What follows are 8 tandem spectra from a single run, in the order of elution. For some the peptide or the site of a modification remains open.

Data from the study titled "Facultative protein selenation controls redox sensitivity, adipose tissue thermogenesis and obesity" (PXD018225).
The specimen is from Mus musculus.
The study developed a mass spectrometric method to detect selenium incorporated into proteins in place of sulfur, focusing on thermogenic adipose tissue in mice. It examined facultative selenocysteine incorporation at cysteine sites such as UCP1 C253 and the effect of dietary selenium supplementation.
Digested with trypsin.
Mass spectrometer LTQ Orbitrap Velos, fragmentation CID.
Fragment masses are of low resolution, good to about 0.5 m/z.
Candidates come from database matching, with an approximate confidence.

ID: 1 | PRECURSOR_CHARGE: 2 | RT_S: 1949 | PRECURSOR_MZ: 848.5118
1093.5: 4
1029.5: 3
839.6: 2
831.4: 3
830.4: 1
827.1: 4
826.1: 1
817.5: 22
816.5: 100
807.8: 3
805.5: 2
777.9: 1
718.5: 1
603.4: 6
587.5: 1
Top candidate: [TMT6plex]-K[TMT6plex]MM[Oxidation]LDLNK[TMT6plex]
Confidence in the match: possible
Runners-up: [TMT6plex]-K[TMT6plex]M[Oxidation]MLDLNK[TMT6plex], possible
Observed mass: 1695.009 Da
Assigned peaks, assuming the first: b(1) = 587.5, y(3) = 603.4, y(5) = 831.4, parent-H2O^2 = 839.6, b(5) = 1093.5

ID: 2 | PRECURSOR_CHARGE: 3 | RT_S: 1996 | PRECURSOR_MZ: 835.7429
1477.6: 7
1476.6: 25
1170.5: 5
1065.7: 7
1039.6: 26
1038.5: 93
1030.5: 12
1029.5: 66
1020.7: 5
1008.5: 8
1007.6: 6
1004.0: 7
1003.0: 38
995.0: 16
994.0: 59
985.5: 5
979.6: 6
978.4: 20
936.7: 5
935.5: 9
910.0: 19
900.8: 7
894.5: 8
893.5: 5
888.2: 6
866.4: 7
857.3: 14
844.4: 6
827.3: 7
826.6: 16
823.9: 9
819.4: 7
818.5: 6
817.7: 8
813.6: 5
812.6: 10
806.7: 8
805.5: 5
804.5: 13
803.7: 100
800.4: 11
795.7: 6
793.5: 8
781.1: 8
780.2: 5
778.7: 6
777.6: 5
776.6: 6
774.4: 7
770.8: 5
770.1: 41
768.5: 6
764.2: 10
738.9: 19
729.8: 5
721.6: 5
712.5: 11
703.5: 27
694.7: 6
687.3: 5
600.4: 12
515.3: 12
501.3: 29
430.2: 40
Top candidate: [TMT6plex]-VFSGEDNPSQDAPSASSVAPASR
Confidence in the match: probable
Calculated monoisotopic mass: 2504.1982 Da; Precursor error: +3.5 ppm; Observed mass: 2504.207 Da; Residues whose order the peaks leave open: V1-N7, P8-D11, P13-A15, P20-R23
Assigned peaks: y(4) = 430.2, y(5) = 501.3, y(11)^2 = 515.3, y(6) = 600.4, y(7) = 687.3, b(11)^2 = 703.5, b(12)-H2O^2 = 729.8, b(12)^2 = 738.9, y(16)^2 = 764.2, y(8) = 774.4, b(15)-H2O^2 = 857.3, b(15)^2 = 866.4, b(16)^2 = 910.0, b(7) = 978.4, b(7) iso1 = 979.6, b(18)-H2O^2 = 994.0, b(18)^2 = 1003.0, y(11) = 1029.5, y(11) iso1 = 1030.5, b(19)^2 = 1038.5, b(12) = 1476.6, b(12) iso1 = 1477.6

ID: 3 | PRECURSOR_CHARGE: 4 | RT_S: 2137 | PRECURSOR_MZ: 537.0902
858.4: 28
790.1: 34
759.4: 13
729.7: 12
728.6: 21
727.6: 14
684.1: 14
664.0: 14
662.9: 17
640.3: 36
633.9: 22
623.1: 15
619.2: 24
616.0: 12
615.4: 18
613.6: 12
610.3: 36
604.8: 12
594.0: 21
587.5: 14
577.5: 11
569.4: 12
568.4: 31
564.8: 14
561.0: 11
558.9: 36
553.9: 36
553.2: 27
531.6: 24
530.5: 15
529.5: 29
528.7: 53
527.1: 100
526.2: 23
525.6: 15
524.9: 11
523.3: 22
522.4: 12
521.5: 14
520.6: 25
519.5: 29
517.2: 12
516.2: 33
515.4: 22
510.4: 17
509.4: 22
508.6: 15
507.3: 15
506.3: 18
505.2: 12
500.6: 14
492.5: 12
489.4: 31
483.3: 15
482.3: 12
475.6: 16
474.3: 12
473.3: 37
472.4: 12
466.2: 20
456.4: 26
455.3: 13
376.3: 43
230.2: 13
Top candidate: [TMT6plex]-IIAIDINGEK[TMT6plex]FPK[TMT6plex]
Confidence in the match: probable
Calculated monoisotopic mass: 2144.3178 Da; Precursor error: +6.5 ppm; Observed mass: 2144.332 Da; Residues whose order the peaks leave open: I1-I2, A3-G8, K10-F11
Assigned peaks: y(1) = 376.3, y(2)-H2O = 455.3, b(2) = 456.4, y(2) = 473.3, y(2) iso1 = 474.3, y(4)^2 = 489.4, y(5)^2 = 553.9

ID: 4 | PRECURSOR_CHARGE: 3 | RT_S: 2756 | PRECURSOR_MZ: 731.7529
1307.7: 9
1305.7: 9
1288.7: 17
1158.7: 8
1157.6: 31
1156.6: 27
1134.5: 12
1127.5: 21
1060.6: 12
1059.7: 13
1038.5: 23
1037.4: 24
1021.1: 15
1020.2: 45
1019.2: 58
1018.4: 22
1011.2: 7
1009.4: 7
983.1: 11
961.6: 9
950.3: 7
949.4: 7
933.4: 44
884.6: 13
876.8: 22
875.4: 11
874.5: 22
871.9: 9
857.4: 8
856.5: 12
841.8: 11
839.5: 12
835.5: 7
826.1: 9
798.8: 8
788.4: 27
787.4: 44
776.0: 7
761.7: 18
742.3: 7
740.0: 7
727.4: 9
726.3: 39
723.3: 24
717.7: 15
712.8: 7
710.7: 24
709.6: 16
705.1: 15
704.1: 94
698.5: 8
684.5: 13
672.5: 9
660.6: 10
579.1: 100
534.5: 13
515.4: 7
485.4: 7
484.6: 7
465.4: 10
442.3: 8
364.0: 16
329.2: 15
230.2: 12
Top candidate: [TMT6plex]-VITEDSYPGYIPK[TMT6plex]PR
Confidence in the match: confident
Calculated monoisotopic mass: 2192.2247 Da; Precursor error: +5.5 ppm; Observed mass: 2192.237 Da; Residues whose order the peaks leave open: G9-Y10, P12-K13, P14-R15
Assigned peaks: b(1) = 329.2, y(4)^2 = 364.0, b(2) = 442.3, a(3) = 515.4, y(8)^2 = 579.1, y(9)^2 = 660.6, b(4) = 672.5, y(10)^2 = 704.1, y(11)^2 = 761.7, b(5) = 787.4, b(5) iso1 = 788.4, y(12)^2 = 826.1, y(5) = 839.5, b(6) = 874.5, b(6) iso1 = 875.4, y(13)^2 = 876.8, y(14)^2 = 933.4, b(13)^2 = 961.6, b(7) = 1037.4, y(7) = 1059.7, b(8) = 1134.5, y(8) = 1156.6

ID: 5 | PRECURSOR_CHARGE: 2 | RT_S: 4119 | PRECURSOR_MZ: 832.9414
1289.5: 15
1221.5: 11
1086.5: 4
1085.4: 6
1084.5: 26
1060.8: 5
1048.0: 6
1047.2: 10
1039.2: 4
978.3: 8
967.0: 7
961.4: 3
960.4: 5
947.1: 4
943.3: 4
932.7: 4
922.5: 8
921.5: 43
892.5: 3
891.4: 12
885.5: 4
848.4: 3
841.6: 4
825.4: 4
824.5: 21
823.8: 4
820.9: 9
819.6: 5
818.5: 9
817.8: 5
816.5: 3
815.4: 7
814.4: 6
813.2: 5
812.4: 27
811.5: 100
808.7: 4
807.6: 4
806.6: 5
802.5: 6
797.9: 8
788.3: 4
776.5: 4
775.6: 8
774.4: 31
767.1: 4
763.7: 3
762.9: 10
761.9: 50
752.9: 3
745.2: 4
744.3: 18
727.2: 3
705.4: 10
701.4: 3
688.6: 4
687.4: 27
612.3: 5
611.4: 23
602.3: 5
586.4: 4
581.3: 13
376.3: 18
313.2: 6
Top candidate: [TMT6plex]-EAQEMAASQNK[TMT6plex]
Confidence in the match: confident
Calculated monoisotopic mass: 1663.8605 Da; Precursor error: +4.6 ppm; Observed mass: 1663.868 Da; Residues whose order the peaks leave open: E1-E4, S8-N10
Assigned peaks: y(1) = 376.3, b(4) = 687.4, b(4) iso1 = 688.6, y(4) = 705.4, b(5) = 818.5, b(5) iso1 = 819.6, b(7)-NH3 = 943.3, y(7) = 978.3, b(10) = 1289.5

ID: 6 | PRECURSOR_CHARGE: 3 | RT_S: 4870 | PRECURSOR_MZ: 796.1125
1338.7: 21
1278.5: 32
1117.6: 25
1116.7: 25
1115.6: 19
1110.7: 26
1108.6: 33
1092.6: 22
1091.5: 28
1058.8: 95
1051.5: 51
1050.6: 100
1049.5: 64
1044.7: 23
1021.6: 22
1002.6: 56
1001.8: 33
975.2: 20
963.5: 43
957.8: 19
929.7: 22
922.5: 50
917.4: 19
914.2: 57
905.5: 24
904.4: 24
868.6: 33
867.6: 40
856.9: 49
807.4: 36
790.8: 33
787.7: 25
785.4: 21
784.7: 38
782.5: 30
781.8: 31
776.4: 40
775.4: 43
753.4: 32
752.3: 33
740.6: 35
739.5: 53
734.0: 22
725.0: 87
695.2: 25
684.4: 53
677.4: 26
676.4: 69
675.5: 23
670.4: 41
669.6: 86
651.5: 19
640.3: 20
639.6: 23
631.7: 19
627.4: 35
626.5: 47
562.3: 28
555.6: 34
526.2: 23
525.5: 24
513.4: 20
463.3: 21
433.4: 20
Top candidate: [TMT6plex]-AVLLLQNQC[Nethylmaleimide]PSITEHIPR
Confidence in the match: confident
Calculated monoisotopic mass: 2385.3041 Da; Precursor error: +4.8 ppm; Observed mass: 2385.316 Da; Residues whose order the peaks leave open: A1-L3, N7-Q8, P10-S11, E14-H15, I16-R18
Assigned peaks: y(7)^2 = 433.4, b(3) = 513.4, y(9)^2 = 525.5, b(4) = 626.5, y(10)^2 = 639.6, y(5) = 651.5, b(9)^2 = 669.6, b(5) = 739.5, y(6) = 752.3, b(6) = 867.6, b(15)^2 = 1001.8, y(9) = 1049.5, b(8)-H2O = 1091.5

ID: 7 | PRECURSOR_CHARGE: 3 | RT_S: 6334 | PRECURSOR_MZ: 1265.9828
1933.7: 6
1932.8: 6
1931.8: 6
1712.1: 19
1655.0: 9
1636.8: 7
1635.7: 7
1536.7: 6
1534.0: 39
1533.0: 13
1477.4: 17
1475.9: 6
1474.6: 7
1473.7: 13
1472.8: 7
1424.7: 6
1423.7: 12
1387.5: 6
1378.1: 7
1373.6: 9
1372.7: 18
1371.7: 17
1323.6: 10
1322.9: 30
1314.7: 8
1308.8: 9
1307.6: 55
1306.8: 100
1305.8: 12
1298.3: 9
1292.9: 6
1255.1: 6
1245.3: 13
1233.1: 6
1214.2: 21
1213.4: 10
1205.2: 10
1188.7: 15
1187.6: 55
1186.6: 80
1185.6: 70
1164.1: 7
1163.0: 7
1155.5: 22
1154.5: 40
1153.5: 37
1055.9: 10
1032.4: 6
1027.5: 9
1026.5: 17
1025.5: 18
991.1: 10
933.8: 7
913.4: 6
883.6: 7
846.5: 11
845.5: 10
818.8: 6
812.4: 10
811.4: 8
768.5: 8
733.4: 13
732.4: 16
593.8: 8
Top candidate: [TMT6plex]-SHDEITIQPGDIVMVDESQTGEPGWLGGELK[TMT6plex]
Confidence in the match: probable
Calculated monoisotopic mass: 3794.9079 Da; Precursor error: +4.9 ppm; Observed mass: 3794.927 Da; Residues whose order the peaks leave open: S1-I5, T6-I7, P9-G10, D11-I12, V13-M14, D16-Q19, P23-W25, G27-K31
Assigned peaks: y(9)^2 = 593.8, y(5) = 732.4, b(12)^2 = 768.5, b(5) = 811.4, y(6) = 845.5, b(14)^2 = 883.6, b(7) = 1025.5, b(8) = 1153.5, b(19)^2 = 1163.0, y(9) = 1185.6, b(20)^2 = 1213.4, y(21)^2 = 1245.3, y(10) = 1314.7, y(11) = 1371.7, y(11) iso1 = 1372.7, y(12) = 1472.8, b(26)^2 = 1533.0, y(16) = 1931.8, y(16) iso1 = 1932.8

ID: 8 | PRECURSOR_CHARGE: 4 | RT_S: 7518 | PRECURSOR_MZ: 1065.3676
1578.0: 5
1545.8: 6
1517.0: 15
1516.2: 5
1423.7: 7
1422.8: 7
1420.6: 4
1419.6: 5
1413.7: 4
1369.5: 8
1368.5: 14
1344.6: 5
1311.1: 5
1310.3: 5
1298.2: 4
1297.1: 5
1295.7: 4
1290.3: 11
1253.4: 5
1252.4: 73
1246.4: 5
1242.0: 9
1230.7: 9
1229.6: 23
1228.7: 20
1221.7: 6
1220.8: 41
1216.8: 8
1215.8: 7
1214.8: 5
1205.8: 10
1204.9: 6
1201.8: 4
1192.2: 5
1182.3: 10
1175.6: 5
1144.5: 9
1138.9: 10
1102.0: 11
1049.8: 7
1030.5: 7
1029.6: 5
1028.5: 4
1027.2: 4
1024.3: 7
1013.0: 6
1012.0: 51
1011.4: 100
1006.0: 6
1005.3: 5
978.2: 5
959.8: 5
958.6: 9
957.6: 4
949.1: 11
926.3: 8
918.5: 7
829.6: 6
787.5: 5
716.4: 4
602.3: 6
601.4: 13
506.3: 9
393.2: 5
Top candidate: [TMT6plex]-YIPLIQGVDPC[Nethylmaleimide]LQTENRIPGPLLTAATAK[TMT6plex]PQK[TMT6plex]
Confidence in the match: confident
Calculated monoisotopic mass: 4257.4168 Da; Precursor error: +5.8 ppm; Observed mass: 4257.441 Da; Residues whose order the peaks leave open: P3-L4, G7-D9, P10-T14, E15-I18, P19-A25, A26-T27, P30-K32
Assigned peaks: b(1) = 393.2, b(2) = 506.3, y(3) = 601.4, y(3) iso1 = 602.3, b(4) = 716.4, b(5) = 829.6, y(14)^2 = 926.3, b(6) = 957.6, y(4) = 958.6, y(4) iso1 = 959.8, y(23)^3 = 1011.4, y(5) = 1029.6, y(18)^2 = 1182.3, y(7) = 1201.8, b(18)^2 = 1204.9, b(9) = 1228.7, y(23)^2 = 1516.2